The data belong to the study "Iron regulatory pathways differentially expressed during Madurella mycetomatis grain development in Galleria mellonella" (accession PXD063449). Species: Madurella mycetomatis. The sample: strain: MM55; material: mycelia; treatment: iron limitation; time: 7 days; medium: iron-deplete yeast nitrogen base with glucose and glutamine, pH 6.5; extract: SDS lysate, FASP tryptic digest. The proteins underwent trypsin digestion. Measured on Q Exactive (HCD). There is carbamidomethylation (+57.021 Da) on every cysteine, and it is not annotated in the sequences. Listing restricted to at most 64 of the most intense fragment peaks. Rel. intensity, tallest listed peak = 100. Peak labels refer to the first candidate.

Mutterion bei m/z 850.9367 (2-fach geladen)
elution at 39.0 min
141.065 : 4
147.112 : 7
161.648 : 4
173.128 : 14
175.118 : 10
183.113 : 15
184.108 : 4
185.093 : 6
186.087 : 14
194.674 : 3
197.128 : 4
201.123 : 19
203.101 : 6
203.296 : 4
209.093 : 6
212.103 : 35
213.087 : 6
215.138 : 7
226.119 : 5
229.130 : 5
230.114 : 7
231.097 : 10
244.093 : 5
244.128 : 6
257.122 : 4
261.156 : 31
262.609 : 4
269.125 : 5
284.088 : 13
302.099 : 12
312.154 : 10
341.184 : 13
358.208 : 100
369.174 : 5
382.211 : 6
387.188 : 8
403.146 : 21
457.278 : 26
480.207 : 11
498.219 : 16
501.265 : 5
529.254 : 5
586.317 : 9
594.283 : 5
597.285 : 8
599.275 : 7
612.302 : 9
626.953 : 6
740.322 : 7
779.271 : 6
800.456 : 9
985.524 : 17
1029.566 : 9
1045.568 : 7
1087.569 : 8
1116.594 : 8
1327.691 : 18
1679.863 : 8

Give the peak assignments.
y1 +K (147.112); y2 +N (261.156); y3 +P (358.208); y4 +V (457.278); y5 +E (586.317); y7 +TI (800.456); y9 +GQ (985.524); b2 +VT (201.123); b4 +EG (387.188); y2-NH3 (244.128); y3-NH3 (341.184); b2-H2O (183.113); b3-H2O (312.154); b4-H2O (369.174); b6-H2O (597.285); a2 (173.128); int(PN-CO) (184.108); int(GQ) (186.087); int(VP) (197.128); int(TE-CO) (203.101); int(PN) (212.103); int(TE-H2O) (213.087); int(LT) (215.138); int(QT) (230.114); int(TE) (231.097); int(EGD-H2O) (284.088); int(EGD) (302.099); int(TEGD) (403.146)

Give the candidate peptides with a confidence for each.
VTEGDLTGQTIEVPNK
Est. probability: 99%

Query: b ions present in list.
b2 and b4.

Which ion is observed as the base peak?
The ion y3 gives the peak at m/z 358.208; it corresponds to the last 3 residues (PNK), charge 1+.